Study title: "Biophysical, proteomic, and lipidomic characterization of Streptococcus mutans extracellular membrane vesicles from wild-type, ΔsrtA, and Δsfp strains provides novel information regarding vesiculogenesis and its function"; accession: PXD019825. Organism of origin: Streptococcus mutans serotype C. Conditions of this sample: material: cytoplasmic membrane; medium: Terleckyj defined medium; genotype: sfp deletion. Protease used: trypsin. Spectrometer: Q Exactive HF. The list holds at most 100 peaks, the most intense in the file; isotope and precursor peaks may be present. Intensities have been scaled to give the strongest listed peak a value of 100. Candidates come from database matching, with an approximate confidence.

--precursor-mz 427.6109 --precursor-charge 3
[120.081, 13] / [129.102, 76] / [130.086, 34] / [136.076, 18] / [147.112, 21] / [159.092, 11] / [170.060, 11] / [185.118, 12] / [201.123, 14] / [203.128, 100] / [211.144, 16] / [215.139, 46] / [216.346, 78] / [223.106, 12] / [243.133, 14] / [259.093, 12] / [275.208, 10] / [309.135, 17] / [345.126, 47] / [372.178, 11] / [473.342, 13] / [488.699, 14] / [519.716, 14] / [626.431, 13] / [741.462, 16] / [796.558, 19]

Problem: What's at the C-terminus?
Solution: Lysine (K)

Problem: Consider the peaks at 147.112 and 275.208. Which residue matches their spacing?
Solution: The peaks are 128.096 apart, matching lysine (K) with residue mass 128.095.

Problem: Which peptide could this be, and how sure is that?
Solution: {"IEELPLLVVKK": "99%"}

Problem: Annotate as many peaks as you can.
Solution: y1-H2O at 129.102, y1-NH3 at 130.086, y1 at 147.112, a2 at 215.139, b2 at 243.133, y2 at 275.208, b3 at 372.178, y4 at 473.342, y7 at 796.558

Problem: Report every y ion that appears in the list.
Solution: y1, y2, y4 and y7.